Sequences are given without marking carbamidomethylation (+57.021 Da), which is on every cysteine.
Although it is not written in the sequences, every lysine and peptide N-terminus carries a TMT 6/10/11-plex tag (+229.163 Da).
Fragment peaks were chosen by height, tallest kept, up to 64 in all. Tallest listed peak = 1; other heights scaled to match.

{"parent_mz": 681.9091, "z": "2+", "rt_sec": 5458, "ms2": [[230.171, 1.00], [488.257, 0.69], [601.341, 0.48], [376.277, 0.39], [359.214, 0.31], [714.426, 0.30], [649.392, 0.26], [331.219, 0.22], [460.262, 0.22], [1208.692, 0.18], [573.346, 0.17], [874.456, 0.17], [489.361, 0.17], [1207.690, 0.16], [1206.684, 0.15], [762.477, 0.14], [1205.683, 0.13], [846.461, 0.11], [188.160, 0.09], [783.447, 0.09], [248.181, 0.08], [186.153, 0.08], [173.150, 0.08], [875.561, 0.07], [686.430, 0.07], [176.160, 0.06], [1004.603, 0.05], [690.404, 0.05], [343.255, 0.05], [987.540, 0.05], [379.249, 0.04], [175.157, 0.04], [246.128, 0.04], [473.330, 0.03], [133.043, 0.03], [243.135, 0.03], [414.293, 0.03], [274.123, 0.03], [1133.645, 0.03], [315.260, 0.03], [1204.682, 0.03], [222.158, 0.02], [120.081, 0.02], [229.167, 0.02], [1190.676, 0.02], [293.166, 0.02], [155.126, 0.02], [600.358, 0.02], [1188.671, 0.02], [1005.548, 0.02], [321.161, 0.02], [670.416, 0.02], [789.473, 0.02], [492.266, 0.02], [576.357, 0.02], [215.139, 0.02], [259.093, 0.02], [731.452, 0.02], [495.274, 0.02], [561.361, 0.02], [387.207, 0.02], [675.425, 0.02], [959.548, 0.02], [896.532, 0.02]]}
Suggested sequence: EELLCLK
ID confidence: low
Could also be: EELICLK (low)
These differ only by I and L, which have the same mass.
Neutral mass: 1361.804 Da
Interpreted peaks (top candidate): immonium C(cam) at 133.04, internal EL-CO at 215.14, intact tag at 230.17, internal EL at 243.14, internal LC-CO at 246.13, internal LC at 274.12, a1 at 331.22, b1 at 359.21, y1 at 376.28, internal LLC at 387.21, a2 at 460.26, b2 at 488.26, y2 at 489.36, a3 at 573.35, b3 at 601.34, y3 at 649.39, a4 at 686.43, b4 at 714.43, y4 at 762.48, a5 at 846.46, b5 at 874.46, y5 at 875.56, a6 at 959.55, b6 at 987.54, y6 at 1004.60

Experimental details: The sample was prepared from Mus musculus. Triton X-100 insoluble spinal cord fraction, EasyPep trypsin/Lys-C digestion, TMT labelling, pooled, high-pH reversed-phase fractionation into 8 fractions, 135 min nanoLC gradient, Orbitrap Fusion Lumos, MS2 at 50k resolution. Sample conditions: material: spinal cord, Triton X-100 insoluble fraction; extract: 0.5% Triton X-100 insoluble fraction. Enzymatic digestion was performed using trypsin. The spectra were recorded on Orbitrap Fusion Lumos.